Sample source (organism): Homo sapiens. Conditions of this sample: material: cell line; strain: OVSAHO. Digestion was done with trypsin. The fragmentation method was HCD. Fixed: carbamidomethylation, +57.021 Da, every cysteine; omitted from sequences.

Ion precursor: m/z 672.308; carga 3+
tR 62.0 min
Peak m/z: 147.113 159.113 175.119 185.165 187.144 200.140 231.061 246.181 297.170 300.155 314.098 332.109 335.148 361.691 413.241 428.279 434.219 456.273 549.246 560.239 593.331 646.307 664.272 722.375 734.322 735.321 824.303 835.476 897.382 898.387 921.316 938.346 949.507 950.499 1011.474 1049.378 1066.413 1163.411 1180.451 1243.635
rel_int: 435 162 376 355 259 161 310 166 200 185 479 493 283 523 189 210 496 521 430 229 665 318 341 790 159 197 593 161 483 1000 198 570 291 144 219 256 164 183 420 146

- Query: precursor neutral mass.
  2013.902 Da, obtained as 3 × (m/z − 1.00728).

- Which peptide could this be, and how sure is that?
  RWLHEINQNCDDVCR
Posterior probability: 0.99

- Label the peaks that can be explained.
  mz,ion
175.12,y(1) +R
335.15,y(2) +C
434.22,y(3) +V
549.25,y(4) +D
664.27,y(5) +D
824.30,y(6) +C
938.35,y(7) +N
1066.41,y(8) +Q
1180.45,y(9) +N
456.27,b(3) +RWL
593.33,b(4) +H
297.17,b(4)++
722.38,b(5) +E
361.69,b(5)++
949.51,b(7) +IN
921.32,y(7)-NH3
1049.38,y(8)-NH3
428.28,a(3)
231.06,internal-DD

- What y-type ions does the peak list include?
  y1, y2, y3, y4, y5, y6, y7, y8 and y9.

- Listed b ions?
  b3, b4, b5 and b7.